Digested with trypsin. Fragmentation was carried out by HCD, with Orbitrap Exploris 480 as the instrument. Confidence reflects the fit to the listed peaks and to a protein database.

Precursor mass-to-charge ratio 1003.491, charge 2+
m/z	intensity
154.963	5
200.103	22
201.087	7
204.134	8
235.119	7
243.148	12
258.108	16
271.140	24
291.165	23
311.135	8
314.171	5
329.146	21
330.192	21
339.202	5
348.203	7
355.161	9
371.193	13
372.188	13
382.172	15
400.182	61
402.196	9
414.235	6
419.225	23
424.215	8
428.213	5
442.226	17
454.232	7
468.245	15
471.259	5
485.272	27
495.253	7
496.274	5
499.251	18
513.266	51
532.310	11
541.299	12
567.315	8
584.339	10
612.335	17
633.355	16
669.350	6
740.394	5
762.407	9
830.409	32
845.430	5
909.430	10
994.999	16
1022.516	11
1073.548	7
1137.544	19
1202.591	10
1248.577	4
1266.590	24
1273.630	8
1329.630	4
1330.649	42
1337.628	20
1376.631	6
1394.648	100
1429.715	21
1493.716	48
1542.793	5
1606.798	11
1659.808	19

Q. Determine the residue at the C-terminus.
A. That is lysine (K).

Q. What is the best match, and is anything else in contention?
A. AAGAEIVGAEDLM[Oxidation]ETIQSGK
ID confidence: 99%

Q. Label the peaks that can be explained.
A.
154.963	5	n/a
200.103	22	b3
201.087	7	AE internal
204.134	8	y2
235.119	7	n/a
243.148	12	n/a
258.108	16	GAE internal
271.140	24	b4
291.165	23	y3
311.135	8	n/a
314.171	5	AEI internal
329.146	21	AGAE internal
330.192	21	n/a
339.202	5	n/a
348.203	7	n/a
355.161	9	n/a
371.193	13	GAEI internal
372.188	13	a5
382.172	15	b5-H2O
400.182	61	b5
402.196	9	y4-NH3
414.235	6	n/a
419.225	23	y4
424.215	8	n/a
428.213	5	n/a
442.226	17	n/a
454.232	7	n/a
468.245	15	n/a
471.259	5	n/a
485.272	27	a6
495.253	7	b6-H2O
496.274	5	n/a
499.251	18	n/a
513.266	51	b6
532.310	11	y5
541.299	12	n/a
567.315	8	n/a
584.339	10	a7
612.335	17	b7
633.355	16	y6
669.350	6	b8
740.394	5	b9
762.407	9	n/a
830.409	32	n/a
845.430	5	y8-CH4SO
909.430	10	y8
994.999	16	n/a
1022.516	11	y9
1073.548	7	y10-CH4SO
1137.544	19	y10
1202.591	10	y11-CH4SO
1248.577	4	y11-H2O
1266.590	24	y11
1273.630	8	y12-CH4SO
1329.630	4	n/a
1330.649	42	y13-CH4SO
1337.628	20	y12
1376.631	6	y13-H2O
1394.648	100	y13
1429.715	21	y14-CH4SO
1493.716	48	y14
1542.793	5	y15-CH4SO
1606.798	11	y15
1659.808	19	n/a

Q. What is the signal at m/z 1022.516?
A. At m/z 1022.516 the ion is y9, which denotes the last 9 residues (LMETIQSGK), charge 1+.

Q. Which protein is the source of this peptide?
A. Large ribosomal subunit protein uL1 (rplA, A1B012), residues 89 to 108.